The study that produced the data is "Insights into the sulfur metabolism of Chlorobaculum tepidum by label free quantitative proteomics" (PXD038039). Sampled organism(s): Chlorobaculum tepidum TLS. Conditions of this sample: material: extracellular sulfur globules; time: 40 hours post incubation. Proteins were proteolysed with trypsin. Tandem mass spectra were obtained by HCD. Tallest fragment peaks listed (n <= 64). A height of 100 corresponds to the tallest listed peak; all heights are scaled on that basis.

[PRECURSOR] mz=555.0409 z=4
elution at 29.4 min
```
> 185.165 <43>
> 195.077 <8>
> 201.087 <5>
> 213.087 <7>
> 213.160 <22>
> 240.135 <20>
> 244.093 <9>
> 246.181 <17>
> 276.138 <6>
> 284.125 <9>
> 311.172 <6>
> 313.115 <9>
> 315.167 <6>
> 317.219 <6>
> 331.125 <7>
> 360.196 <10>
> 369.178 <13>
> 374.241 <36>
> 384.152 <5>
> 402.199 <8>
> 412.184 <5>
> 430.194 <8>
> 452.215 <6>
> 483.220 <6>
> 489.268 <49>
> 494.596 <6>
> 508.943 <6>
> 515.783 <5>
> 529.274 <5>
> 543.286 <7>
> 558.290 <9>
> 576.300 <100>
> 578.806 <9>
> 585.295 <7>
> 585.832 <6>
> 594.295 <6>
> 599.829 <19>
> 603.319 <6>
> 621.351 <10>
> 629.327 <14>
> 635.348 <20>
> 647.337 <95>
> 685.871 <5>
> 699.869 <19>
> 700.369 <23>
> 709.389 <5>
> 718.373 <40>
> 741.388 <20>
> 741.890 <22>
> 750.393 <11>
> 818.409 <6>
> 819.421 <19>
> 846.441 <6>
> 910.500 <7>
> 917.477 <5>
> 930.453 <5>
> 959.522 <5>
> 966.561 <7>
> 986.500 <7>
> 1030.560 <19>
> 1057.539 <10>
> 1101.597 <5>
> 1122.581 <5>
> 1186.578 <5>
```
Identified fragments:
* 246.181 = y2
* 317.219 = y3
* 374.241 = y4
* 489.268 = y5
* 576.300 = y6
* 647.337 = y7
* 718.373 = y8
* 819.421 = y9
* 594.295 = y13^2
* 213.160 = b2
* 360.196 = b3
* 603.319 = b5
* 846.441 = b7
* 959.522 = b8
* 1030.560 = b9
* 515.783 = b9^2
* 599.829 = b11^2
* 635.348 = b12^2
* 699.869 = b13^2
* 750.393 = b14^2
* 558.290 = y6-H2O
* 629.327 = y7-H2O
* 315.167 = y7-H2O^2
* 700.369 = y8-H2O
* 930.453 = y10-H2O
* 966.561 = b9-CH4SO
* 741.388 = b14-H2O^2
* 185.165 = a2
* 201.087 = internal-AE
* 240.135 = internal-APA
* 244.093 = internal-N(deam)GA
* 276.138 = internal-M(ox)K
* 311.172 = internal-APAA
* 331.125 = internal-ASN(deam)G
* 369.178 = internal-PAAE
* 741.890 = b14-H2O^2 M+1
Proposed sequence: LVM(ox)KDDKIAPAAETAASN(deam)GAVK
Estimated probability: 0.99
Mods: oxidation on M3 and deamidation on N18
Elemental formula: C94H161N25O34S
Precursor mass error: -0.6 ppm
Intensity explained: 80%
Cleavages seen: 16 of 21
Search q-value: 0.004
Protein: Phosphate-binding protein (CT0895, Q8KDZ9)
Residues: 165-186
Organism: Chlorobaculum tepidum
Neutral mass: 2216.134 Da
Residues whose order the peaks leave open: L1-V2, K4-D5, D6-K7, P10-A11, V21-K22